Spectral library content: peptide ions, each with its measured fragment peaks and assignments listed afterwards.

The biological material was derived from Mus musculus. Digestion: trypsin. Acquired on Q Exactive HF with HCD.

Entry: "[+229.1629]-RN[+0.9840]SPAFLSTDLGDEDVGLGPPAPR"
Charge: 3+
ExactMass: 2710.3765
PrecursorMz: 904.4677
mz_array: [120.08,125.37,131.95,132.41,152.52,155.08,169.10,171.08,173.06,175.12,187.11,201.12,212.14,213.36,217.08,224.77,230.17,245.08,248.18,251.15,252.11,252.13,255.15,256.13,263.82,266.15,271.33,272.17,275.57,286.10,301.43,304.11,312.17,323.91,343.21,344.25,351.71,364.72,379.21,380.23,386.27,404.28,417.12,429.31,430.82,438.25,440.26,452.25,484.27,494.79,501.30,520.29,537.31,564.32,564.35,571.30,577.31,594.34,660.34,707.42,739.39,756.42,764.44,765.44,780.42,863.51,875.49,886.46,924.94,955.80,978.54,988.57,989.58,1090.57,1107.58,1265.35,1279.63,1319.68,1320.68,1392.71,1393.71,1549.67,1819.29,1981.39,2180.11,2478.80]
intensity_array: [0.552,0.050,0.040,0.040,0.050,0.086,0.049,0.075,0.064,0.198,0.044,0.099,0.240,1.000,0.060,0.047,0.487,0.063,0.323,0.055,0.046,0.152,0.427,0.083,0.045,0.107,0.052,0.209,0.043,0.071,0.367,0.098,0.066,0.101,0.049,0.097,0.048,0.066,0.072,0.054,0.105,0.184,0.053,0.051,0.063,0.092,0.217,0.107,0.060,0.057,0.522,0.220,0.273,0.044,0.048,0.064,0.067,0.450,0.058,0.091,0.097,0.085,0.327,0.334,0.056,0.639,0.203,0.086,0.061,0.046,0.177,0.081,0.088,0.056,0.196,0.055,0.243,0.062,0.087,0.184,0.191,0.058,0.053,0.062,0.066,0.053]
ion: ["imm. F",null,null,null,null,"internal GP","internal PA",null,"internal GD","y1",null,"internal LS",null,null,"internal TD",null,"cleaved tag","internal DE",null,"b2++",null,"internal GPP","y2-NH3","internal SPA",null,"internal PPA",null,"y2",null,"internal STD-H2O",null,"internal STD",null,null,"y3",null,null,null,null,null,"b1",null,"internal GDED",null,null,null,"y4","b6++","b2-NH3",null,"b2","y5-NH3","y5",null,null,"b3-NH3","y6-NH3","y6","b10++","y7","b5-NH3","b5","y8",null,null,"y9",null,"b6-NH3","b15++",null,"y10",null,null,null,"y11",null,"y13","b10","b10 M+1","y14","y14 M+1",null,null,null,null,null]
Probability: 98%

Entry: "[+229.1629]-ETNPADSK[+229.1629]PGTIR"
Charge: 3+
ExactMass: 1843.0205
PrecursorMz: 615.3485
mz_array: [120.08,121.28,122.07,136.08,144.20,155.08,155.13,158.09,172.57,173.15,175.12,176.16,176.30,179.49,186.15,187.14,188.16,204.65,206.12,210.03,216.10,223.34,226.12,230.17,230.18,232.33,238.12,248.18,248.19,256.13,256.71,258.15,269.42,270.50,271.18,281.10,282.49,284.12,284.95,288.20,291.17,298.55,301.42,301.43,303.22,306.17,314.50,331.22,341.22,350.19,359.21,365.24,368.65,376.28,382.17,393.23,398.16,403.16,445.30,446.27,459.31,460.26,488.34,494.31,526.30,531.32,543.33,546.31,546.38,574.30,579.30,583.83,588.36,635.87,652.35,703.38,708.34,708.90,725.84,728.12,774.42,830.49,833.50,857.42,886.93,987.61,1008.52,1011.53,1012.53,1022.22,1223.99,1484.57,1503.14,1527.77,1536.81]
intensity_array: [0.089,0.018,0.021,0.036,0.019,0.043,0.023,0.090,0.022,0.045,0.423,0.081,0.018,0.021,0.102,0.020,0.095,0.018,0.024,0.028,0.020,0.023,0.024,1.000,0.092,0.020,0.026,0.784,0.044,0.041,0.020,0.022,0.019,0.019,0.024,0.020,0.018,0.026,0.022,0.023,0.037,0.020,0.109,0.202,0.036,0.035,0.020,0.147,0.021,0.131,0.177,0.041,0.021,0.131,0.109,0.030,0.031,0.022,0.112,0.028,0.031,0.115,0.023,0.100,0.095,0.030,0.163,0.050,0.027,0.310,0.086,0.119,0.047,0.028,0.029,0.034,0.049,0.022,0.097,0.025,0.037,0.038,0.032,0.194,0.026,0.039,0.094,0.034,0.050,0.024,0.024,0.023,0.027,0.024,0.024]
ion: [null,null,null,null,null,null,null,"y1-NH3",null,null,"y1",null,null,null,null,null,null,null,null,null,null,null,null,"cleaved tag",null,null,"internal PGT-H2O",null,null,"internal PGT",null,null,null,null,"y2-NH3",null,null,"internal PAD",null,"y2",null,null,null,null,null,null,null,"a1",null,null,"b1",null,null,null,null,null,null,null,null,"y4",null,"b2",null,"y7++","y5-NH3",null,"y5","a3",null,"b3",null,null,null,"y10++",null,null,null,null,null,null,null,null,null,"b6",null,"y7",null,null,null,null,null,null,null,null,null]
Probability: 99%